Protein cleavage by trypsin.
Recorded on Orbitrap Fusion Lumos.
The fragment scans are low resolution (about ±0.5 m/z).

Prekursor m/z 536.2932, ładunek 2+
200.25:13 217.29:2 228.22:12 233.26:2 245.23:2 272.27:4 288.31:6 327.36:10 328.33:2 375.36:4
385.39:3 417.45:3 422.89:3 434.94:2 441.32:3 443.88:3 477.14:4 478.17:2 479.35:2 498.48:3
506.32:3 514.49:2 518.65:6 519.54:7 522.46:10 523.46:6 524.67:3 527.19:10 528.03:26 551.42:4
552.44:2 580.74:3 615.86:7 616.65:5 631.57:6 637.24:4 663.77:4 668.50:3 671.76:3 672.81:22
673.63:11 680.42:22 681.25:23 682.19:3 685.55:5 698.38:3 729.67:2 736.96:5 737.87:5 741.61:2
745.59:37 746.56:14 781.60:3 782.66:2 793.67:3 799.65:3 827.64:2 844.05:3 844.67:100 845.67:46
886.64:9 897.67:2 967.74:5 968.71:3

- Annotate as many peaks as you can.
  288.31 = y2 +LR | 417.45 = y3 +E | 631.57 = y5 +VD | 745.59 = y6 +N | 844.67 = y7 +V | 228.22 = b2 +NI | 327.36 = b3 +V | 441.32 = b4 +N | 897.67 = b8 | 522.46 = b5-H2O | 200.25 = a2 | 527.19 = prec-H2O^2 | 746.56 = y6+i | 845.67 = y7+i

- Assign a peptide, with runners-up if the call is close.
  #1 NIVNVDELR (prob. 0.99)

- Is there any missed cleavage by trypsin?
  No missed sites.

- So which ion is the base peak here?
  m/z 844.67: y7, the last 7 residues (VNVDELR), charge 1+.